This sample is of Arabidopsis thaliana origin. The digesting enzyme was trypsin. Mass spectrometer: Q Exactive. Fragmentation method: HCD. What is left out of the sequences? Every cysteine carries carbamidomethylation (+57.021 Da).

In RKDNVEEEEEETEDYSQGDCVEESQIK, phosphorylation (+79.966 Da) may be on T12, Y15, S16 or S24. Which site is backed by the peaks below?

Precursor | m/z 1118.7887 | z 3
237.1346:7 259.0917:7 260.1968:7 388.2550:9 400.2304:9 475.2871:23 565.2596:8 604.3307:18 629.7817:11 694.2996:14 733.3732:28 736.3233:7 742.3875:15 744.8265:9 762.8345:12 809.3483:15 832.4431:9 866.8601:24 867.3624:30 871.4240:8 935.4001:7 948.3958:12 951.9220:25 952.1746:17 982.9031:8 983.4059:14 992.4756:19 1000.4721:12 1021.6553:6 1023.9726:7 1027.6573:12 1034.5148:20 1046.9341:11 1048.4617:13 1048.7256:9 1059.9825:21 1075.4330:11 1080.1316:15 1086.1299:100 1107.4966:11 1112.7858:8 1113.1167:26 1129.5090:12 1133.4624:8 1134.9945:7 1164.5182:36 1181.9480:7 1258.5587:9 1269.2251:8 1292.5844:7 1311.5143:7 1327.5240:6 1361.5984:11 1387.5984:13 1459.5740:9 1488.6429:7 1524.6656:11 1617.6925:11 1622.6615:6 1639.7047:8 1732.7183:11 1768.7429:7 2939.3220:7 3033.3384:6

The answer is S16, corresponding to RKDNVEEEEEETEDYS(ph)QGDCVEESQIK. The observation of b15^2 at 948.3958 and y12 at 1459.5740 is consistent with S16 and inconsistent with Y15. With the modification on S16 there is a fit to b13^2 at 809.3483, b14^2 at 866.8601 and b15^2 at 948.3958; with it on T12 there is not. Evidence: y4 at 475.2871, y6 at 733.3732 and y10 at 1164.5182. Fits S16. Does not fit S24.

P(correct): 0.99
Ion assignments: 259.09 (internal EE), 260.20 (y2), 388.26 (y3), 400.23 (b3), 475.29 (y4), 565.26 (b9^2), 604.33 (y5), 629.78 (b10^2), 694.30 (b11^2), 733.37 (y6), 736.32 (b12-NH3^2), 742.39 (b6), 744.83 (b12^2), 762.83 (y13-H3PO4^2), 809.35 (b13^2), 832.44 (y7), 866.86 (b14^2), 867.36 (b14^2 iso1), 871.42 (b7), 935.40 (y16-H3PO4^2), 948.40 (b15^2), 982.90 (b16-H3PO4^2), 983.41 (b16-H3PO4^2 iso1), 992.48 (y8), 1000.47 (b8), 1046.93 (b17-H3PO4^2), 1075.43 (b18-H3PO4^2), 1086.13 (parent-H3PO4^3), 1107.50 (y9), 1112.79 (parent-H2O^3), 1113.12 (parent-NH3^3), 1129.51 (b9), 1164.52 (y10), 1181.95 (b19^2), 1258.56 (b10), 1292.58 (y11), 1361.60 (y12-H3PO4), 1387.60 (b11), 1459.57 (y12), 1488.64 (b12), 1524.67 (y13-H3PO4), 1617.69 (b13), 1622.66 (y13), 1639.70 (y14-H3PO4), 1732.72 (b14), 1768.74 (y15-H3PO4)